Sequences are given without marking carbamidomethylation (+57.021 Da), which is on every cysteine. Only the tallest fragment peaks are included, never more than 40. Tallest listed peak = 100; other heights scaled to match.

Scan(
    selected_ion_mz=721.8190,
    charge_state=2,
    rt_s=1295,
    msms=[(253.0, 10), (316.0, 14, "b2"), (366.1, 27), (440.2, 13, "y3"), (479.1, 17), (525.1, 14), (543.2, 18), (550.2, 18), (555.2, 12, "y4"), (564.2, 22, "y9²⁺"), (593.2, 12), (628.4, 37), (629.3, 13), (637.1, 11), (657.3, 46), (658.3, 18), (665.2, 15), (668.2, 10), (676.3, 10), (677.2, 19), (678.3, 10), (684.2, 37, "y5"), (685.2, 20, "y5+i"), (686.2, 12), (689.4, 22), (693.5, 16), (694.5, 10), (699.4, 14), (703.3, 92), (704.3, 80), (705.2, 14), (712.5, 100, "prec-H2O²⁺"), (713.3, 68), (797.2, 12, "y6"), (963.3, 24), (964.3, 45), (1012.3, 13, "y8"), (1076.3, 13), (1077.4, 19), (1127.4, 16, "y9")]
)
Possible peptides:
* WEDTNIEDQHR (99%)
Mods: none
Chemical formula: C60H87N19O23
Calculated mass: 1441.6222 Da
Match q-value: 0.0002
Neutral mass: 1441.623 Da
Order taken from the database: W1-E2, T4-N5, Q9-R11

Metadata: The sample: run type: standard; material: synthetic tryptic peptide pool. Peptides were fragmented with CID and the spectra were recorded on Orbitrap Fusion ETD. Fragments were measured at unit resolution, so match them within 0.5 m/z. Sample: chemically synthesised peptides.